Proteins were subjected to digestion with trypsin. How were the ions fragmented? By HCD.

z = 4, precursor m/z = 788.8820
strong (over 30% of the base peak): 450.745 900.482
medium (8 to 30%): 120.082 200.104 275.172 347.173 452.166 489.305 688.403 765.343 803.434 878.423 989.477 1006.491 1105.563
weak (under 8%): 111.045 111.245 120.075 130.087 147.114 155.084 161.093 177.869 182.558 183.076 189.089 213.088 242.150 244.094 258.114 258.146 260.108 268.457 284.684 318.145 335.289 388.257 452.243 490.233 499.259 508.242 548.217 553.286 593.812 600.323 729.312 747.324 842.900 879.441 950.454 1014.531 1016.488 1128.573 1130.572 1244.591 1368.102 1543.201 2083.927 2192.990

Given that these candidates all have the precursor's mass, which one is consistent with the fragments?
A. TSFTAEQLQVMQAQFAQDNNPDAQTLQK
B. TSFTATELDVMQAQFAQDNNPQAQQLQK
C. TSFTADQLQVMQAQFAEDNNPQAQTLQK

A - TSFTAEQLQVMQAQFAQDNNPDAQTLQK.

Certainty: 99%
Annotated peaks: immonium F = 120.082 | y1-17 = 130.087 | y1 = 147.114 | a2 = 161.093 | b2 = 189.089 | internal QA = 200.104 | internal PD = 213.088 | internal QL = 242.150 | internal QD = 244.094 | y2-17 = 258.146 | internal MQ = 260.108 | y2 = 275.172 | b3-18 = 318.145 | internal AQF = 347.173 | y3 = 388.257 | y8^2 = 450.745 | y4 = 489.305 | b5-18 = 490.233 | y9-17^2 = 499.259 | b5 = 508.242 | y6 = 688.403 | b7-18 = 747.324 | b7 = 765.343 | y7 = 803.434 | b8 = 878.423 | y8 = 900.482 | y17-17^2 = 950.454 | b9 = 1006.491 | y9 = 1014.531 | b10 = 1105.563 | y10 = 1128.573